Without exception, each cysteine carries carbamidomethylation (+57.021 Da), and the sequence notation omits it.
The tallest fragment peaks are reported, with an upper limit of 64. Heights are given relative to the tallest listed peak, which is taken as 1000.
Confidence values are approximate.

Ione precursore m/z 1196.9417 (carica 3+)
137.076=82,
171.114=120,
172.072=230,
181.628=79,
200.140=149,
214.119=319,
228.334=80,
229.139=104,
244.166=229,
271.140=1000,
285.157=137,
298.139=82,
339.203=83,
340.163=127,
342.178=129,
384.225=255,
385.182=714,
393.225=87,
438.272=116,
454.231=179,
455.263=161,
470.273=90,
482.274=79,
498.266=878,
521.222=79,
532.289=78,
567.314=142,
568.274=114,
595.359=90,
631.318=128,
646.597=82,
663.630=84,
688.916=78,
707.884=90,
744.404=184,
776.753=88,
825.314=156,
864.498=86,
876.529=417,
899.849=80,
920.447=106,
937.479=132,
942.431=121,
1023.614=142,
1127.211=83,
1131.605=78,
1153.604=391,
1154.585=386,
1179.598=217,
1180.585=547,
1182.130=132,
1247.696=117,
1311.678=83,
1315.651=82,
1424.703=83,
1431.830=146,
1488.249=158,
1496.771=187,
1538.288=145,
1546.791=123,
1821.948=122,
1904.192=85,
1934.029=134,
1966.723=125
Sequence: (carb)-AVGNIVTGTDEQTQVVLNCDALSHFPALLTHPK (0.90)
Precursor mass error: -0.3 ppm
Cleavages seen: 13 of 32
Neutral mass: 3587.803 Da
Marked peaks:
- 271.14: b3
- 498.27: b5
- 385.18: b4
- 876.53: y8
- 214.12: b2
- 384.23: VGNI internal
- 172.07: GN internal
- 244.17: y2
- 1496.77: y27^2
- 1488.25: y27-NH3^2
- 1431.83: y13
- 1023.61: y9
- 285.16: GNI internal
- 1934.03: y17
- 1247.70: y11
- 707.88: y13-NH3^2
- 595.36: y5
- 470.27: a5
- 482.27: y4

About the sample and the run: Species of origin: Homo sapiens. Sample conditions: clinical group: histologically normal; time: adult; material: monocytes; extract: basic reversed-phase peptide fractionation; method: basic reversed-phase fractionation, LTQ Orbitrap Elite; fraction: 04. For digestion, trypsin was used. Note that fragmentation was by HCD.